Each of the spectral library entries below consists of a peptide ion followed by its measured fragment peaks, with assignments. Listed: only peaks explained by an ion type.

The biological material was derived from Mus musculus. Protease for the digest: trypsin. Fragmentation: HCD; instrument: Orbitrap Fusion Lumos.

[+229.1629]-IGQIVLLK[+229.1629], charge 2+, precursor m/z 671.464
mz 227.175 abund 3 int(LL)
mz 230.170 abund 100 intact tag
mz 299.171 abund 6 int(GQI)
mz 315.259 abund 26 a_1
mz 343.254 abund 43 b_1
mz 376.275 abund 35 y_1
mz 400.275 abund 9 b_2
mz 489.359 abund 21 y_2
mz 500.340 abund 8 y_7++
mz 528.333 abund 28 b_3
mz 602.443 abund 19 y_3
mz 613.423 abund 9 a_4
mz 641.417 abund 21 b_4
mz 701.512 abund 15 y_4
mz 712.492 abund 4 a_5
mz 740.486 abund 27 b_5
mz 814.596 abund 9 y_5
mz 853.570 abund 19 b_6
mz 966.656 abund 8 b_7
mz 999.680 abund 17 y_7
Assignment confidence: very strong

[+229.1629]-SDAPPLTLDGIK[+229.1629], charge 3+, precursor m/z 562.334
mz 187.144 abund 9 int(LT-CO)
mz 215.139 abund 3 int(LT)
mz 229.118 abund 2 int(LD)
mz 230.170 abund 13 intact tag
mz 286.140 abund 1 int(LDG)
mz 294.181 abund 5 int(PLT-H2O)
mz 308.196 abund 1 int(PPL)
mz 312.191 abund 2 int(PLT)
mz 317.202 abund 1 b_1
mz 330.165 abund 2 int(TLD)
mz 376.275 abund 48 y_1
mz 409.244 abund 1 int(PPLT)
mz 432.229 abund 25 b_2
mz 475.271 abund 5 a_3
mz 489.359 abund 10 y_2
mz 503.266 abund 100 b_3
mz 546.381 abund 42 y_3
mz 600.318 abund 16 b_4
mz 637.354 abund 1 int(PPLTLD)
mz 643.397 abund 3 y_4-H2O
mz 661.407 abund 32 y_4
mz 697.372 abund 3 b_5
mz 756.480 abund 2 y_5-H2O
mz 774.491 abund 7 y_5
mz 782.460 abund 7 a_6
mz 810.455 abund 17 b_6
mz 857.528 abund 2 y_6-H2O
mz 875.539 abund 6 y_6
mz 883.511 abund 2 a_7
mz 893.492 abund 14 b_7-H2O
mz 911.503 abund 6 b_7
mz 1196.635 abund 1 b_10
Assignment confidence: very strong

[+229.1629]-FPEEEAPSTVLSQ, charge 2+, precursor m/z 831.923
mz 147.077 abund 16 y_1
mz 167.081 abund 7 int(PS-H2O)
mz 185.092 abund 6 int(PS)
mz 201.123 abund 6 int(TV)
mz 216.097 abund 6 y_2-H2O
mz 217.082 abund 11 y_2-NH3
mz 230.170 abund 74 intact tag
mz 234.108 abund 28 y_2
mz 329.181 abund 5 y_3-H2O
mz 349.243 abund 11 a_1
mz 377.238 abund 33 b_1
mz 485.187 abund 5 int(PEEE)
mz 556.225 abund 7 int(PEEEA)
mz 603.333 abund 15 b_3
mz 704.381 abund 6 a_4
mz 732.376 abund 27 b_4
mz 861.418 abund 79 b_5
mz 904.460 abund 21 a_6
mz 914.446 abund 5 b_6-H2O
mz 932.455 abund 100 b_6
mz 1098.530 abund 6 b_8-H2O
mz 1116.540 abund 8 b_8
mz 1189.592 abund 5 a_9
mz 1199.576 abund 15 b_9-H2O
mz 1217.587 abund 12 b_9
Assignment confidence: very strong

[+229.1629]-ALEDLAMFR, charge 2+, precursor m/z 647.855
mz 120.081 abund 12 immonium F
mz 158.092 abund 9 y_1-NH3
mz 175.119 abund 36 y_1
mz 185.128 abund 4 int(LA)
mz 201.123 abund 3 int(DL-CO)
mz 229.118 abund 3 int(DL)
mz 230.170 abund 56 intact tag
mz 273.212 abund 14 a_1
mz 300.155 abund 5 int(DLA)
mz 301.207 abund 24 b_1
mz 305.160 abund 20 y_2-NH3
mz 322.186 abund 8 y_2
mz 358.160 abund 8 int(LED)
mz 386.296 abund 5 a_2
mz 414.291 abund 11 b_2
mz 436.201 abund 11 y_3-NH3
mz 453.226 abund 3 y_3
mz 515.339 abund 2 a_3
mz 524.265 abund 7 y_4
mz 543.334 abund 13 b_3
mz 637.348 abund 75 y_5
mz 658.360 abund 100 b_4
mz 735.349 abund 3 y_6-NH3
mz 743.451 abund 4 a_5
mz 752.375 abund 18 y_6
mz 771.444 abund 52 b_5
mz 814.483 abund 5 a_6
mz 842.481 abund 60 b_6
mz 881.420 abund 13 y_7
mz 973.522 abund 17 b_7
mz 994.502 abund 17 y_8
Assignment confidence: very strong